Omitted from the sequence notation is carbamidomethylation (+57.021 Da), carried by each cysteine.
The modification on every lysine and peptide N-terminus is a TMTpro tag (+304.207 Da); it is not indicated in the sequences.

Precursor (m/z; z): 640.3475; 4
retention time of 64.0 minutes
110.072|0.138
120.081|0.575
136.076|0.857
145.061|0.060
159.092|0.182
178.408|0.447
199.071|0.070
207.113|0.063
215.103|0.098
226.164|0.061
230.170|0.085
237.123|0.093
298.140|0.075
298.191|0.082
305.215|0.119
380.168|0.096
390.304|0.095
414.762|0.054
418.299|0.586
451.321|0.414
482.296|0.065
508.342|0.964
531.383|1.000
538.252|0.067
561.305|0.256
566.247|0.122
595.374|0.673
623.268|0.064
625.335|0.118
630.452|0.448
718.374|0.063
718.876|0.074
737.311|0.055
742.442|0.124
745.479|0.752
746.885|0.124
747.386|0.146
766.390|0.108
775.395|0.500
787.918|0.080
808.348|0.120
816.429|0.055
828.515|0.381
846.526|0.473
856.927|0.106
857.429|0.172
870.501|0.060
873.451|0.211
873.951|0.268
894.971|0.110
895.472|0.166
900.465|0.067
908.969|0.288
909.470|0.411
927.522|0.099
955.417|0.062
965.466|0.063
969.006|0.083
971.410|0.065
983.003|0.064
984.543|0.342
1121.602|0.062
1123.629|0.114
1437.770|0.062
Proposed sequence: IIVDTYGGWGAHGGGAFSGK, probability 0.99
Modified residues: only the fixed ones; Mass error: +1.3 ppm; Explained intensity: 85%; Bond coverage: 18 of 19; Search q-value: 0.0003; Measured neutral mass: 2557.361 Da
Labelled peaks: 110.072 Imm-H, 120.081 Imm-F, 136.076 Imm-Y, 145.061 internal SG, 159.092 Imm-W, 215.103 internal VD, 226.164 y1++, 298.191 y3++, 305.215 tag ion, 390.304 a1, 418.299 b1, 451.321 y1, 508.342 y2, 531.383 b2, 561.305 y9++, 595.374 y3, 625.335 y11++, 630.452 b3, 718.374 y12++, 718.876 y12++ isotope, 742.442 y4, 745.479 b4, 746.885 y13++, 747.386 y13++ isotope, 766.390 y14-H2O++, 775.395 y14++, 787.918 b12++, 816.429 b13++, 828.515 b5-H2O, 846.526 b5, 856.927 y15++, 857.429 y15++ isotope, 870.501 y6, 873.451 b15++, 873.951 b15++ isotope, 908.969 b16++, 909.470 b16++ isotope, 927.522 y7, 984.543 y8, 1121.602 y9, 1123.629 b8, 1437.770 b11

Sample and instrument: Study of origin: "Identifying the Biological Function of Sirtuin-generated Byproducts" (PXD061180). Source species: Homo sapiens. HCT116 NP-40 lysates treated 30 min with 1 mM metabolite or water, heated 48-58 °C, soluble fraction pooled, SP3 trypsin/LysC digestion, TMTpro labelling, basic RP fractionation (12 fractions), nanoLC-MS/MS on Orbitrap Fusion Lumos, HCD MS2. Recorded for this sample: strain: HCT116; material: cell lysate; extract: soluble fraction after 48-58 °C heat gradient; multiplexed treatments: water control, O-acetyl-ADP-ribose, ADP-ribose, nicotinamide, NAD, AMP (1 mM each). The digestion used trypsin. Fragmentation by HCD; spectra measured on Orbitrap Fusion Lumos.